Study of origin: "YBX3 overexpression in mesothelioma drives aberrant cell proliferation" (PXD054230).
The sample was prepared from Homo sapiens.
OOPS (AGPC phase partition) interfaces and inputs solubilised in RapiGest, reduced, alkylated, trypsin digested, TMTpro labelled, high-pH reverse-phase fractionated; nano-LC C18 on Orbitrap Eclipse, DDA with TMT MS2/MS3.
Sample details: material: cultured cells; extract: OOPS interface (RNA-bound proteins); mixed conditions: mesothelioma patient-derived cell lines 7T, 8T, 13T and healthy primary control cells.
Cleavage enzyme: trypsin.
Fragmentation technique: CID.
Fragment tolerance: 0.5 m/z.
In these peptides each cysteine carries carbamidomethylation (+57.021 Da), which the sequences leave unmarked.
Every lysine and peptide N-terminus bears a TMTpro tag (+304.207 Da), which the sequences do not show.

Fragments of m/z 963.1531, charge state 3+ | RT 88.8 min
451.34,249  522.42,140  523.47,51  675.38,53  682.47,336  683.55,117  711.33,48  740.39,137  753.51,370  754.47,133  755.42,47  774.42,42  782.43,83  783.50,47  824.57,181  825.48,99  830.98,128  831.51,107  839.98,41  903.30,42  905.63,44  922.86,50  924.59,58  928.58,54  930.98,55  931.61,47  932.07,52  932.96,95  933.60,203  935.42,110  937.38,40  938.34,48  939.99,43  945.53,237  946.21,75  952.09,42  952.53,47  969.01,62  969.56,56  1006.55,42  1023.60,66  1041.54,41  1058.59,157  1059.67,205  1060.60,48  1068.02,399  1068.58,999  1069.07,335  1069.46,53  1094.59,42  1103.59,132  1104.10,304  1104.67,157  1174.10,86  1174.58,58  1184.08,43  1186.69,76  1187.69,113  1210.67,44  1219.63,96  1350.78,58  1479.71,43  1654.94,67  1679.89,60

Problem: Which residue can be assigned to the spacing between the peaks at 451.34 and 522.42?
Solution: Peak-to-peak difference 71.08; matches alanine (A), residue mass 71.04.

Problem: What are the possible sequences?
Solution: GDSFAYIQYESLDAAQAACAK (prob. 0.99)

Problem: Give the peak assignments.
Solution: {"451.34": "y1", "522.42": "y2", "523.47": "y2 isotope", "682.47": "y3", "683.55": "y3 isotope", "711.33": "b4", "753.51": "y4", "774.42": "b11-H2O(2+)", "782.43": "b5", "824.57": "y5", "825.48": "y5 isotope", "830.98": "b12-H2O(2+)", "839.98": "b12(2+)", "932.96": "b14(2+)", "945.53": "b6", "952.53": "y6", "1006.55": "y7-NH3", "1023.60": "y7", "1058.59": "b7", "1068.02": "b17(2+)", "1103.59": "b18(2+)", "1174.58": "b19-H2O(2+)", "1186.69": "b8"}